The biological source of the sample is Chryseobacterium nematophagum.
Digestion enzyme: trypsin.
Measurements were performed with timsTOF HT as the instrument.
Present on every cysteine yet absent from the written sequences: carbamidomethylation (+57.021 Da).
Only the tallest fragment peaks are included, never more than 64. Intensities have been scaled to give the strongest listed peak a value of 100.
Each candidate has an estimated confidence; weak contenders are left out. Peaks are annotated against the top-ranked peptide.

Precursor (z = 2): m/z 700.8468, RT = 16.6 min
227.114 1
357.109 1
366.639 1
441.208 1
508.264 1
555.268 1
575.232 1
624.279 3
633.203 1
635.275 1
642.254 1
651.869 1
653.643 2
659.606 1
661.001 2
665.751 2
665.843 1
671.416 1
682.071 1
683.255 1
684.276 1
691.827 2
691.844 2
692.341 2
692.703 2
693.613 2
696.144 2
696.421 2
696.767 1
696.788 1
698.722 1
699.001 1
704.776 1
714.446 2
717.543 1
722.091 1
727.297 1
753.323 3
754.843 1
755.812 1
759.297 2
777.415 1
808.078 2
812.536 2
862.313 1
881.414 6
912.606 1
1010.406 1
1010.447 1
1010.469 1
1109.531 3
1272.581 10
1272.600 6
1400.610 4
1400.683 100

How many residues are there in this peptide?
12 residues in total.

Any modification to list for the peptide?
No, there is none to report.

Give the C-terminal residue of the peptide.
Arginine (R).

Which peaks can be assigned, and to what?
- 624.279: y6
- 753.323: y7
- 881.414: y8
- 441.208: y8^2
- 1010.447: y9
- 1109.531: y10
- 555.268: y10^2
- 1272.581: y11
- 777.415: b6
- 691.844: precursor-18^2
- 692.341: precursor-17^2
- 1400.683: precursor

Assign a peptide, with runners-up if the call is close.
KYVEKEGSSSMR 99%

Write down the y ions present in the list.
y6, y7, y8, y9, y10 and y11.

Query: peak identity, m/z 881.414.
m/z 881.414, ion y8, the last 8 residues (KEGSSSMR), charge 1+.

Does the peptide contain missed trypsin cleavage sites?
Total missed: 2 (after K1 and K5).

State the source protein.
TonB-dependent siderophore receptor (D1632_01600, A0A3M7LGN4), residues 41 to 52.